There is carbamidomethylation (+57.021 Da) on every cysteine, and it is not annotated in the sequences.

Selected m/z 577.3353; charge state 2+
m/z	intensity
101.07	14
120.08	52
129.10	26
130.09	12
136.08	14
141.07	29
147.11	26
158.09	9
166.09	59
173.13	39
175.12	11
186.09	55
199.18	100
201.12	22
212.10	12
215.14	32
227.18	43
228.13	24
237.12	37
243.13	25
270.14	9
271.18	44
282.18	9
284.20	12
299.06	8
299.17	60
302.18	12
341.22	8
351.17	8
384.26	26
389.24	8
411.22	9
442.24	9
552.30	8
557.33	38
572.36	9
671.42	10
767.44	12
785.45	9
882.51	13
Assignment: SLAPNVLNIGR (90%)
Calculated monoisotopic mass: 1152.6615 Da
Backbone bonds with an ion: 6 of 10
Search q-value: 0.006
Protein match: Tubulin/FtsZ GTPase domain-containing protein (PTTT1_LOCUS15111, A0A8J9S3Q6)
Observed mass: 1152.656 Da
Residues the ladder does not order: S1-L2, L7-G10
Peaks accounted for: y1-NH3 = 158.09; a2 = 173.13; y1 = 175.12; b2 = 201.12; y4-NH3 = 442.24; y5 = 572.36; y6 = 671.42; y7 = 785.45; y8 = 882.51

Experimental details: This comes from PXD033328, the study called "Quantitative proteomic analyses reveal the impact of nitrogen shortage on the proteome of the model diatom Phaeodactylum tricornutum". Sample origin: Phaeodactylum tricornutum. Recorded for this sample: strain: Pt1 CCMP2561; material: cells; time: 7 days. Digestion was done with trypsin. How were the spectra acquired? On Q Exactive HF, using HCD.